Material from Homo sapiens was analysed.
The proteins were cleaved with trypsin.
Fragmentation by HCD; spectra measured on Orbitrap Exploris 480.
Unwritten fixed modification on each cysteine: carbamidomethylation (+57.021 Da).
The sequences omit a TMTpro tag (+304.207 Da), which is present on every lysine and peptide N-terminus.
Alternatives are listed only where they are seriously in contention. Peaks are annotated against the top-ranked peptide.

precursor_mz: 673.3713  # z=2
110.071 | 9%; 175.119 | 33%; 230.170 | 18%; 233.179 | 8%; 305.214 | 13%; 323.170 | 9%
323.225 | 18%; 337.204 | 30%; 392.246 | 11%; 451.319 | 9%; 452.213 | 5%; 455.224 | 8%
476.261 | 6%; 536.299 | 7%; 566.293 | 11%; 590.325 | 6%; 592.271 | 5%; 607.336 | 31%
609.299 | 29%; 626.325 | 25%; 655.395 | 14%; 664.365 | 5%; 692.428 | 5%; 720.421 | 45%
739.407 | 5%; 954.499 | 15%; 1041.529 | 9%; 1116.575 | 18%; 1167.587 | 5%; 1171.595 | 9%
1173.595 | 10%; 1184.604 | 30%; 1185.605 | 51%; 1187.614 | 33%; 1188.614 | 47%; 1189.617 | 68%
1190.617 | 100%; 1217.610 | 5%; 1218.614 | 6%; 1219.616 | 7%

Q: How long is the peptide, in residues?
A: The peptide is 11 residues long.

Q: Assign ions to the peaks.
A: 175.119 y1, 626.325 y6, 739.407 y7, 954.499 y10, 392.246 b1, 536.299 b3, 607.336 b4, 720.421 b5, 455.224 y4-NH3, 609.299 y6-NH3, 692.428 a5, 664.365 precursor-H2O++, 323.170 PGPA internal, 452.213 PGPAE internal, 305.214 intact tag

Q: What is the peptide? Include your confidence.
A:
1) SSGALPGPAER (confidence 99%)